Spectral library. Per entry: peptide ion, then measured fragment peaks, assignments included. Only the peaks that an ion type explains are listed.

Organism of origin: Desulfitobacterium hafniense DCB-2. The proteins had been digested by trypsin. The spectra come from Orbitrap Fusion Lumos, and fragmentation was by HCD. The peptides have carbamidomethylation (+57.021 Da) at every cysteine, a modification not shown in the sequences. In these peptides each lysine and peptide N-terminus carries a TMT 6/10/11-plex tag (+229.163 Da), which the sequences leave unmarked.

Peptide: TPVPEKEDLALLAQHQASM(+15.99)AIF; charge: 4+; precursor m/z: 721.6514
101.0713  38 Q immonium
110.0717  366 H immonium
120.0812  365 F immonium
157.1342  125 int LA-CO
166.0868  315 y1
185.1297  47 int LA
230.1711  159 tag ion
266.1257  176 int QH
279.1710  49 y2
303.2244  64 a1
306.1127  58 int ASM(+15.99)
331.2194  422 b1
394.1855  62 int QHQ
527.3421  273 b3
555.8552  63 b6^2
620.3728  74 b7^2
677.8878  840 b8^2
701.0771  221 b15^3
734.4304  439 b9^2
743.7631  565 b16^3
753.4430  78 b5
767.4416  372 b17^3
769.9485  1000 b10^2
796.4543  138 b18^3
826.4913  897 b11^2
828.4360  133 int PEKED
845.4661  75 b19^3
883.0335  323 b12^2
918.5519  682 b13^2
941.5198  50 int PEKEDL
982.5806  865 b14^2
1051.1117  69 b15^2
ID confidence: 0.98

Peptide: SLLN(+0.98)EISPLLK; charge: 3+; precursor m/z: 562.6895
102.0553  75 E immonium
230.1708  382 tag ion
350.2533  117 y4^2
376.2778  862 y1
430.2879  168 b2
489.3628  930 y2
543.3730  334 b3
602.4471  487 y3
658.4003  769 b4
699.5004  513 y4
759.4473  215 a5
787.4432  1000 b5
900.5261  258 b6
987.5569  173 b7
ID confidence: 0.99

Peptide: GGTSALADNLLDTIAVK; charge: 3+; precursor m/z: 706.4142
230.1709  1000 tag ion
301.1155  145 int ADN
344.2146  75 b2
376.2776  915 y1
475.3465  476 y2
532.2952  203 b4
546.3840  851 y3
603.3325  769 b5
659.4673  171 y4
716.4172  573 b6
760.5163  115 y5
787.4527  221 b7
857.5316  66 y6-H2O
875.5436  266 y6
902.4822  602 b8
988.6277  168 y7
1016.5247  644 b9
1129.6102  195 b10
1242.6863  90 b11
ID confidence: 0.99

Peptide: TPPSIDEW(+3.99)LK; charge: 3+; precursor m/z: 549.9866
102.0554  142 E immonium
230.1712  397 tag ion
282.1461  79 int PPS
303.2245  75 a1
331.2195  508 b1
376.2777  1000 y1
395.2306  49 int PPSI
396.2260  163 y4-NH3^2
400.2778  50 a2
413.2049  56 int PSID
428.2726  43 b2
489.3625  802 y2
510.2581  180 int PPSID
553.3115  119 y7-H2O^2
584.3636  88 a4
594.3477  268 b4-H2O
612.3585  703 b4
662.4114  92 y3-NH3
679.4373  201 y3
697.4476  113 a5
725.4426  134 b5
790.4694  45 y4-H2O
808.4798  73 y4
840.4700  277 b6
923.5071  71 y5
ID confidence: 0.90

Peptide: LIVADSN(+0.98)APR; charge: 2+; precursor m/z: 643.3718
112.0874  29 R-NH3 immonium
141.1029  24 int AP-CO
158.0931  108 y1-NH3
169.0979  19 int AP
175.1197  377 y1
185.1657  30 int IV-CO
187.0721  28 int AD
203.0672  27 int DS
213.1607  32 int IV
230.1712  733 tag ion
255.1463  478 y2-NH3
272.1729  197 y2
274.1046  25 int ADS
286.1411  19 int VAD
315.2610  260 a1
325.1999  37 y3-H2O
326.1839  104 y3-NH3
343.2104  1000 y3
343.2560  534 b1
389.1323  43 int ADSN(+0.98)
428.3457  95 a2
441.2114  24 y4-NH3
456.3409  426 b2
527.2597  25 y5-H2O
527.4149  33 a3
545.2703  496 y5
555.4098  304 b3
626.4471  141 b4
660.2976  38 y6
731.3350  102 y7
741.4745  347 b5
828.5066  59 b6
830.4036  192 y8
925.5239  30 b7-H2O
943.4796  111 y9
943.5344  477 b7
986.5753  26 a8
1014.5710  95 b8
ID confidence: 0.99